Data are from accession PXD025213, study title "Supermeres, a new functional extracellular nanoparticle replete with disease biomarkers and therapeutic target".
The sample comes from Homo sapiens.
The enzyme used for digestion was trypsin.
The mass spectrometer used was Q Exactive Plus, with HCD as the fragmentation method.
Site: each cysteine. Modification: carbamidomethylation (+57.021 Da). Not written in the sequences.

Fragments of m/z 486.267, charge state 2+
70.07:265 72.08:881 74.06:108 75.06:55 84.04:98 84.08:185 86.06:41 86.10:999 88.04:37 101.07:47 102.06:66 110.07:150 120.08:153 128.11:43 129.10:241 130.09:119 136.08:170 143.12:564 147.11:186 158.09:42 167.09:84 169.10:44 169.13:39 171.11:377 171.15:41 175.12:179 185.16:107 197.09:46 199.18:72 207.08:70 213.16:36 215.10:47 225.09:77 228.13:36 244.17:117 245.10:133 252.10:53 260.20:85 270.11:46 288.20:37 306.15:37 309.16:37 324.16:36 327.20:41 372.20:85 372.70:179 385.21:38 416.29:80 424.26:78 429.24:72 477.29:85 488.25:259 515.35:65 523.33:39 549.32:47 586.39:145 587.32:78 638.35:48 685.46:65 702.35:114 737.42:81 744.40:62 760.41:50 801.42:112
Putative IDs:
1. AVVDVPM(ox)PK [99%]
Modified residues: oxidation on M7
Molecular formula: C43H74N10O13S
Calculated mass: 970.5158 Da
Matched intensity: 47%
Protein's organism: Homo sapiens
Precursor neutral mass: 970.519 Da
Annotated peaks: imm V (72.08), a2 (143.12), b2 (171.11), imm P (70.07), y4 (488.25), y1-H2O (129.10), y1 (147.11), imm K-NH3 (84.08), y1-NH3 (130.09), y2 (244.17), y6 (702.35), y7 (801.42), y7-CH4SO (737.42), y5 (587.32), y4-CH4SO (424.26), y6-CH4SO (638.35), y3-CH4SO (327.20), b4 (385.21), imm D (88.04)